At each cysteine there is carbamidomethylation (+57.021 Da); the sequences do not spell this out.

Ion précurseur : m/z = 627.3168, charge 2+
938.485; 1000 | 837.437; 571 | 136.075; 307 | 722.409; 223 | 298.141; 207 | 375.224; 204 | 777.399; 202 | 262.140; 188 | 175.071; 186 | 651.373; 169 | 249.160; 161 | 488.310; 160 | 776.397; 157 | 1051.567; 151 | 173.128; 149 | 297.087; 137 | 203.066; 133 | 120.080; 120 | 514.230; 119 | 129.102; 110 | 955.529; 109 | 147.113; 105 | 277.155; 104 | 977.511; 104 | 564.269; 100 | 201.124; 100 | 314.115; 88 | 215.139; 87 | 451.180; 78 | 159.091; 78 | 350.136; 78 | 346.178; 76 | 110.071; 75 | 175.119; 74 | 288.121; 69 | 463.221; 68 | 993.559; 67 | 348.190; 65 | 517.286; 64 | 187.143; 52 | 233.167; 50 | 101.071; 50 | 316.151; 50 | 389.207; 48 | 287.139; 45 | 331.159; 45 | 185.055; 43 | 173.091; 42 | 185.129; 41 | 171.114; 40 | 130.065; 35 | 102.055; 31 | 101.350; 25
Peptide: DSLTDAYLLDK - firm
Modified residues: none
Elemental formula: C55H88N12O21
Calculated mass: 1252.6187 Da
Precursor error: +0.3 ppm
Matched intensity: 71%
Cleavages seen: 9 of 10
From protein: 6-phosphogluconate dehydrogenase, decarboxylating (TGME49_307850, S8EQR1)
Location: 262-272
Measured neutral mass: 1252.619 Da
Fragment assignments: 147.113 [y1]; 262.140 [y2]; 375.224 [y3]; 488.310 [y4]; 651.373 [y5]; 722.409 [y6]; 837.437 [y7]; 938.485 [y8]; 1051.567 [y9]; 203.066 [b2]; 316.151 [b3]; 129.102 [y1-H2O]; 517.286 [y9-H2O 2+]; 185.055 [b2-H2O]; 298.141 [b3-H2O]; 175.071 [a2]; 173.128 [internal SL-CO]; 187.143 [internal LT-CO]; 201.124 [internal SL]; 215.139 [internal LT]; 249.160 [internal YL-CO]; 277.155 [internal YL]; 288.121 [internal TDA]; 348.190 [internal AYL]; 350.136 [internal DAY]; 451.180 [internal TDAY]; 463.221 [internal DAYL]; 136.075 [imm(Y)]

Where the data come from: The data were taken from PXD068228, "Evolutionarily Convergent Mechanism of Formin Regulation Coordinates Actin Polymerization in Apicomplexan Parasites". The material is from Toxoplasma gondii ME49. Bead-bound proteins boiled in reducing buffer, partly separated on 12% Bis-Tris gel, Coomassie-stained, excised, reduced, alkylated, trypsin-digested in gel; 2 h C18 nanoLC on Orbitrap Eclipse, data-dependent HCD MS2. Recorded for this sample: strain: ME49; extract: in-gel tryptic digest. The proteins underwent trypsin digestion. Tandem mass spectra were obtained on Orbitrap Eclipse.